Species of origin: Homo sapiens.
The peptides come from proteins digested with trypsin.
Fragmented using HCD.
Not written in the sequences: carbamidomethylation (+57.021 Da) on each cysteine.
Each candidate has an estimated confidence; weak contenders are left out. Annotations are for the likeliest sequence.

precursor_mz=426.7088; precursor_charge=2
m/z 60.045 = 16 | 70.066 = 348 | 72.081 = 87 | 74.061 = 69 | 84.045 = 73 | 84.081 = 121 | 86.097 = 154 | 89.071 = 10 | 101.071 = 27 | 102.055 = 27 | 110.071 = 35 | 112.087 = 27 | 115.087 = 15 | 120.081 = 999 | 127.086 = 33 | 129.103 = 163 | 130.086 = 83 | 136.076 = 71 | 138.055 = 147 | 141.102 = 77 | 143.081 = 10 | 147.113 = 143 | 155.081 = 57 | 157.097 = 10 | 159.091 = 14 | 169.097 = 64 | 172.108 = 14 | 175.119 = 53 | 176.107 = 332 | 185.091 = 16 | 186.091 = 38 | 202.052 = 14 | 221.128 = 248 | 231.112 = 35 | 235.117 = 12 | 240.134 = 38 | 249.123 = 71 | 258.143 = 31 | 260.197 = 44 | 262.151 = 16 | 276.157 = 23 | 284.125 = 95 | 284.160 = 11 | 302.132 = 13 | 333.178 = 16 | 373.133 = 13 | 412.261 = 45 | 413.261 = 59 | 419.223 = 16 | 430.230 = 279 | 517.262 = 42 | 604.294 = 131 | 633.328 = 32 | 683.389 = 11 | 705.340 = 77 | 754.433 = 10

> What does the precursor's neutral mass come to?
851.403 Da = 2 × (m/z − 1.00728).

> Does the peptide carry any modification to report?
No, none to report.

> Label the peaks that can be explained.
- 147.113: y1 +K
- 276.157: y2 +E
- 333.178: y3 +G
- 430.230: y4 +P
- 517.262: y5 +S
- 604.294: y6 +S
- 705.340: y7 +T
- 249.123: b2 +FT
- 129.103: y1-H2O
- 130.086: y1-NH3
- 258.143: y2-H2O
- 231.112: b2-H2O
- 221.128: a2
- 127.086: int PG-CO
- 155.081: int PG
- 157.097: int SP-CO
- 185.091: int SP
- 284.125: int PGE
- 60.045: immonium S
- 70.066: immonium P
- 74.061: immonium T
- 84.045: immonium E-H2O
- 84.081: immonium K-NH3
- 102.055: immonium E
- 120.081: immonium F

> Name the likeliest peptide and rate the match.
FTSSPGEK (confidence 99%)

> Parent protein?
Protein O-glucosyltransferase 2 (POGLUT2, Q6UW63), residues 62 to 69.

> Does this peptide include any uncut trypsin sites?
Missed sites: 0.

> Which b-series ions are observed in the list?
b2.

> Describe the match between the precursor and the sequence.
The m/z should be 426.7085 in theory, so the error is +0.6 ppm.